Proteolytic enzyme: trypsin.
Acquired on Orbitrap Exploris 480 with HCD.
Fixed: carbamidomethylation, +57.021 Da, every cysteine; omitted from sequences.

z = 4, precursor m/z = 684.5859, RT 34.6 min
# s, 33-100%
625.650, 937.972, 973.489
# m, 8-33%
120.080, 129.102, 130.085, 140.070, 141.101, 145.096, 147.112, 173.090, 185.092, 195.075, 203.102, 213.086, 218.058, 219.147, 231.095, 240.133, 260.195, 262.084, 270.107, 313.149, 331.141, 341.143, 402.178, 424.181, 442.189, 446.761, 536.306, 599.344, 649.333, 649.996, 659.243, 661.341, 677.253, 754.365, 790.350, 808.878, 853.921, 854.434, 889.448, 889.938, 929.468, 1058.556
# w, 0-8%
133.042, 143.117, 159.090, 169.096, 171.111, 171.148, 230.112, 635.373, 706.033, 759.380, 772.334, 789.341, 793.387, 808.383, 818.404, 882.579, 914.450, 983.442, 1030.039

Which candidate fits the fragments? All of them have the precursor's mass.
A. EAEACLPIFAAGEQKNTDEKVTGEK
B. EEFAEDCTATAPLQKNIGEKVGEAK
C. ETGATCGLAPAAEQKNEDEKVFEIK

Result: C, ETGATCGLAPAAEQKNEDEKVFEIK.

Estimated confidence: secure, 99%
Annotated peaks:
  120.08 imm(F)
  129.10 y1-H2O+
  130.09 y1-NH3+
  133.04 imm(C(cam))
  141.10 internal-AP-CO
  143.12 internal-GL-CO
  145.10 internal-AT-CO
  147.11 y1+
  169.10 internal-AP
  171.11 internal-GL
  173.09 internal-AT
  203.10 a2+
  213.09 b2-H2O+
  218.06 internal-CG
  230.11 internal-TGA
  231.10 b2+
  240.13 internal-APA
  260.20 y2+
  262.08 internal-TC
  270.11 b3-H2O+
  331.14 internal-CGL
  341.14 b4-H2O+
  402.18 internal-CGLA
  442.19 b5-H2O+
  446.76 y7++
  536.31 y4+
  625.65 y16+++
  635.37 y5+
  649.33 y17+++
  659.24 b7-H2O+
  677.25 b7+
  706.03 y19+++
  759.38 y20+++
  772.33 b8-H2O+
  790.35 b8+
  818.40 y13++
  853.92 y14++
  889.45 y15++
  929.47 y16-NH3++
  937.97 y16++
  973.49 y17++
  1030.04 y18++
  1058.56 y19++